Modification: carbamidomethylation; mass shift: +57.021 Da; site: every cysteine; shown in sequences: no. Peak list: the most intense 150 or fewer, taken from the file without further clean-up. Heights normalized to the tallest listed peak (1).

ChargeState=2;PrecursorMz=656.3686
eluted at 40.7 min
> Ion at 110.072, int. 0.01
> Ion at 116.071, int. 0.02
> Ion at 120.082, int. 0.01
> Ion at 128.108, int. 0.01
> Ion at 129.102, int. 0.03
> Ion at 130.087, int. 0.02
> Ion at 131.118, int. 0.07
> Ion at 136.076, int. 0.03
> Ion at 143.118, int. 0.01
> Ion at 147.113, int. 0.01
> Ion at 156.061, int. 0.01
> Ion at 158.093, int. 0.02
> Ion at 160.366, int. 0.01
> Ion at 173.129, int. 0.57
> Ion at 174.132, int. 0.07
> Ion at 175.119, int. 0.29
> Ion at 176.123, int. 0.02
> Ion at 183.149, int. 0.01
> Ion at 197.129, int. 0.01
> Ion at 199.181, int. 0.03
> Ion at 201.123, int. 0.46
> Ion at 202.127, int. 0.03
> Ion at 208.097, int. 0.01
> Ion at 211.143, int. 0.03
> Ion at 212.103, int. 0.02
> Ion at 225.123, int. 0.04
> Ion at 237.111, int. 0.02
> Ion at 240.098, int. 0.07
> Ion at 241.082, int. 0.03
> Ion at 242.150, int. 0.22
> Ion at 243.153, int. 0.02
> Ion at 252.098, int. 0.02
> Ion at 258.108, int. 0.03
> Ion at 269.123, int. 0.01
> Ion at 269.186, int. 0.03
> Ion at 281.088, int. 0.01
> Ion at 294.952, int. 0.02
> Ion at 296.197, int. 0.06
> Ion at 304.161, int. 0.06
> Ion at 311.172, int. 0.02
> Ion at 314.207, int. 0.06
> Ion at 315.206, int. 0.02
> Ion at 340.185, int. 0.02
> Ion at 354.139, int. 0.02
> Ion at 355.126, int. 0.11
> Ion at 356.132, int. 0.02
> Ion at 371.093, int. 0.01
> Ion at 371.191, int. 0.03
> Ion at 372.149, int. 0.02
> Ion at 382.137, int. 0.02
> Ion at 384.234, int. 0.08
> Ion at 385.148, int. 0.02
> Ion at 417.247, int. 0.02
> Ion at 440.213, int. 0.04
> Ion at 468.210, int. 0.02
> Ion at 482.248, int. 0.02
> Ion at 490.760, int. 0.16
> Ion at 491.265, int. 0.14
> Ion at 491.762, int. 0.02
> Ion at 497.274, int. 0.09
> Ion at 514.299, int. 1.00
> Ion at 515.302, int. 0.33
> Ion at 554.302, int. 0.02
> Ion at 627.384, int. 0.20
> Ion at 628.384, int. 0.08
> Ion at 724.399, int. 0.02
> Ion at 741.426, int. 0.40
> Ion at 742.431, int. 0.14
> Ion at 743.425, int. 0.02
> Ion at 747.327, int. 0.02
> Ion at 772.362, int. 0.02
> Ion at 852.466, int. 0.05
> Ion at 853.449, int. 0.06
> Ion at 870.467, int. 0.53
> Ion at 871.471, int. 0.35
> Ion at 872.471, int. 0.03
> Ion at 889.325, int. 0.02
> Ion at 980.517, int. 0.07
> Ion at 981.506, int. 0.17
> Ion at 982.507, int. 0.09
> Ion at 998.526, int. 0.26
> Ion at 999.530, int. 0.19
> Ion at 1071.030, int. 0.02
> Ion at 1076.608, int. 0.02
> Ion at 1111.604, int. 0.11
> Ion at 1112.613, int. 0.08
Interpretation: SLLQENLPLER
ID confidence: high
Modifications: none
Formula: C57H98N16O19
Monoisotopic mass: 1310.7194 Da
Error: +2.5 ppm
Source protein: Cyclin-G1 (CCNG1, P51959)
Protein positions: 163-173
Taxon: Homo sapiens
Order not fixed by the main ion series: S1-L2
Peak identities:
* 158.093 = y1-NH3
* 173.129 = a2
* 174.132 = a2 M+1
* 175.119 = y1
* 176.123 = y1 M+1
* 183.149 = internal LP-CO
* 201.123 = b2
* 202.127 = b2 M+1
* 211.143 = internal LP
* 240.098 = internal QE-H2O
* 242.150 = internal LQ
* 243.153 = internal LQ M+1
* 258.108 = internal QE
* 296.197 = b3-H2O
* 304.161 = y2
* 314.207 = b3
* 340.185 = internal PLE
* 354.139 = internal QEN-H2O
* 371.191 = internal LQE
* 372.149 = internal QEN
* 417.247 = y3
* 490.760 = y8-H2O++
* 491.265 = y8-H2O++ M+1
* 491.762 = y8-H2O++ M+2
* 497.274 = y4-NH3
* 514.299 = y4
* 515.302 = y4 M+1
* 627.384 = y5
* 628.384 = y5 M+1
* 724.399 = y6-NH3
* 741.426 = y6
* 742.431 = y6 M+1
* 853.449 = y7-NH3
* 870.467 = y7
* 871.471 = y7 M+1
* 872.471 = y7 M+2
* 980.517 = y8-H2O
* 981.506 = y8-NH3
* 982.507 = y8-NH3 M+1
* 998.526 = y8
* 999.530 = y8 M+1
* 1111.604 = y9
* 1112.613 = y9 M+1

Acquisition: The biological source of the sample is Homo sapiens. Peptide fragmentation: HCD.